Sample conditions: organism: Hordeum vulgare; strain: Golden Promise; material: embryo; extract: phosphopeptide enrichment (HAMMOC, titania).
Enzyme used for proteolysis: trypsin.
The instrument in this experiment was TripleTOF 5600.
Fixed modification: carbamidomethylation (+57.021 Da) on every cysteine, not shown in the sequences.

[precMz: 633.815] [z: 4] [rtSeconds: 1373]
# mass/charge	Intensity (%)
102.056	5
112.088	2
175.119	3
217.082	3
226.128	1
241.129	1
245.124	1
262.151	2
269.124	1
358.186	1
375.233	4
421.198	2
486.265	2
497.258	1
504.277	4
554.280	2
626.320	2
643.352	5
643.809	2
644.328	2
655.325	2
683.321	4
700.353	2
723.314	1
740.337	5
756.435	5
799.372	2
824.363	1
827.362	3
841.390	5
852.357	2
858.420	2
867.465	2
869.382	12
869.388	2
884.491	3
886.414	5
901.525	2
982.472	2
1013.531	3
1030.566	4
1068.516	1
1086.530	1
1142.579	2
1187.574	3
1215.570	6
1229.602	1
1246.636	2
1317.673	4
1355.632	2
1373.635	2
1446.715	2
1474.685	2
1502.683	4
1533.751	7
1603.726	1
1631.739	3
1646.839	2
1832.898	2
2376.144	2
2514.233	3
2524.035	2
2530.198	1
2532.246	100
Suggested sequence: RFGMAMFLMPIT[Phospho]TAGLNQLPSR (prob. 25%); or RFGMAMFLMPITT[Phospho]AGLNQLPSR (prob. 20%)
The fragments leave the site open.
Ions assigned, assuming the first: 2532.246 is prec | 841.390 is b7 | 175.119 is y1 | 1631.739 is b14-NH3 | 884.491 is y8 | 867.465 is y8-NH3 | 112.088 is imm. R-NH3 | 262.151 is y2 | 421.198 is b7++ | 2376.144 is y21 | 824.363 is b7-NH3 | 245.124 is y2-NH3 | 1086.530 is y19++